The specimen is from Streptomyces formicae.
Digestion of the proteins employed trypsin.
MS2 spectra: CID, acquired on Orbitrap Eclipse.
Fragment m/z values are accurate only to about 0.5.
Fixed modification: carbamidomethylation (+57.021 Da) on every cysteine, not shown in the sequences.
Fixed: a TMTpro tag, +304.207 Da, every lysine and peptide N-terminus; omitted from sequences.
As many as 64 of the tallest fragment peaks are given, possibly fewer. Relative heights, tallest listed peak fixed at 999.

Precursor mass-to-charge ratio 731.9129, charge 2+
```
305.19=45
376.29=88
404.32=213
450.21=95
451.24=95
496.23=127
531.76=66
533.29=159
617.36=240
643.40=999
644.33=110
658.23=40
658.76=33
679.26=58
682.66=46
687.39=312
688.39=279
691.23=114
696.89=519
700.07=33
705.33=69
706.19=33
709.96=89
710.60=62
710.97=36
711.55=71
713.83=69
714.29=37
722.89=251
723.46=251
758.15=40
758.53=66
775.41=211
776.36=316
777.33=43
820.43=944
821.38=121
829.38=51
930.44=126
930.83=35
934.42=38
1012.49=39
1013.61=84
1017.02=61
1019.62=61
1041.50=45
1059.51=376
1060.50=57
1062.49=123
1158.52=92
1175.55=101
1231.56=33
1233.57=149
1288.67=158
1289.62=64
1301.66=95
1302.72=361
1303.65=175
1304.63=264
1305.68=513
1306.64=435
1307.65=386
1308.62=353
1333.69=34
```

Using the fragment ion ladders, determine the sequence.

The neutral mass of the precursor (m/z 731.9129, 2+) is 1461.811 Da.

y ions: C-terminus first, starting mass water plus a proton (19.018):
y 643.40: +624.38 = a gap (residues unknown)
y 758.53: +115.13 = D
y 829.38: +70.85 = A
y 930.44: +101.06 = T
y 1059.51: +129.07 = E
The last y ion falls 403.31 short of MH+, which corresponds to V with the terminal +304.21

b series from the N-terminal end, starting value H+ (1.007):
b1 404.32: +403.31 = V with the terminal +304.21
b2 533.29: +128.97 = E
b4 705.33: +172.04 = a gap consistent with A + T, or D + G
b5 820.43: +115.10 = D
b6 934.42: +113.99 = N
b 1062.49: +128.07 = a gap consistent with Q, or A + G
b 1175.55: +113.06 = L/I
b 1288.67: +113.12 = L/I
From: last b ion; to: whole peptide (MH+ - H2O); difference: 156.14 = R

Together the steps give VETADN[128.07]LLR, with each open stretch written as its mass. Mass does not tell L from I, so L stands for either.

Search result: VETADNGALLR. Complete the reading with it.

Gap 128.07 -> GA (128.059)
The peptide's calculated mass is 1461.811 Da.

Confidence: firm, 99%
Annotation: a1 = 376.29, b1 = 404.32, b2 = 533.29, b3-NH3 = 617.36, y6 = 643.40, y6 iso1 = 644.33, b4-H2O = 687.39, b4 = 705.33, b4 iso1 = 706.19, p-H2O(2+) = 722.89, y7 = 758.53, b5 = 820.43, b5 iso1 = 821.38, y8 = 829.38, y9 = 930.44, b6 = 934.42, y10-H2O = 1041.50, y10 = 1059.51, y10 iso1 = 1060.50, b8 = 1062.49, b9-NH3 = 1158.52, b9 = 1175.55, b10 = 1288.67, b10 iso1 = 1289.62